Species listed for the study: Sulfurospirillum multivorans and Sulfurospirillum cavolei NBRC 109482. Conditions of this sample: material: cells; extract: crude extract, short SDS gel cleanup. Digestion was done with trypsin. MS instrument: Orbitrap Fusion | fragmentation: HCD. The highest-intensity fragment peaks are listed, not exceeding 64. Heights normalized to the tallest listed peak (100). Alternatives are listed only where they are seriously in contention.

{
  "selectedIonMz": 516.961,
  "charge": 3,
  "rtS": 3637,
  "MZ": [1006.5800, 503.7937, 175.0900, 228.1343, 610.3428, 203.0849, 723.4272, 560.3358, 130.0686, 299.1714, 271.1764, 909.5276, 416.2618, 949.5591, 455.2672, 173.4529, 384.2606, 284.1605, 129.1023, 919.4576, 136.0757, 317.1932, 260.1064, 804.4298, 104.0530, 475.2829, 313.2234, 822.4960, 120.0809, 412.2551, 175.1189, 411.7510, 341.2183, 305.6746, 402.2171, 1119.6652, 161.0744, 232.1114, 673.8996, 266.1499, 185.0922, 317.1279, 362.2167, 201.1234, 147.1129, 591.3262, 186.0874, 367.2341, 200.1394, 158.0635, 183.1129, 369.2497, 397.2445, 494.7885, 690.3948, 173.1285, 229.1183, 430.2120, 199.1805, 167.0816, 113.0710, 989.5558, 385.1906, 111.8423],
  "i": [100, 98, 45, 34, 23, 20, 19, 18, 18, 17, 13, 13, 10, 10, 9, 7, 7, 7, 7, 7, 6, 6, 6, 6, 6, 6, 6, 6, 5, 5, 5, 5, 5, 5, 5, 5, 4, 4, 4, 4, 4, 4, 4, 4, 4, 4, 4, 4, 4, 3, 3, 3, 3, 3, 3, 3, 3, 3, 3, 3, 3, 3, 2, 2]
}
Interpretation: MAGGLLPSVIH[Carbamidomethyl]VAAR
Chance of being right: 0.90
Modifications: carbamidomethylation on H11
Matched intensity: 78%
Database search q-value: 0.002
From protein: Pyruvate-ferredoxin/flavodoxin oxidoreductase (por, A0AA86AQI5)
Position in protein: 100-114
Order not shown by the fragments: M1-A2
Annotated peaks: imm(M) = 104.0530, internal PS-H2O = 167.0816, a2 = 175.0900, y1 = 175.1189, internal PS = 185.0922, internal AGG = 186.0874, b2 = 203.0849, internal GGL = 228.1343, a3 = 232.1114, b3 = 260.1064, internal PSV-H2O = 266.1499, internal PSV = 284.1605, internal AGGL = 299.1714, y5 2+ = 305.6746, b4 = 317.1279, y3 = 317.1932, internal GGLL = 341.2183, y6 2+ = 362.2167, internal LPSV = 397.2445, a5 = 402.2171, y7 2+ = 411.7510, y7 2+ M+1 = 412.2551, y4 = 416.2618, b5 = 430.2120, y8 2+ = 455.2672, y9-H2O 2+ = 494.7885, y9 2+ = 503.7937, y10 2+ = 560.3358, internal PSVIH[Carbamidomethyl] = 591.3262, y5 = 610.3428, y13 2+ = 673.8996, internal PSVIH[Carbamidomethyl]V = 690.3948, y6 = 723.4272, y7 = 822.4960, y8 = 909.5276, y9-NH3 = 989.5558, y9 = 1006.5800, y10 = 1119.6652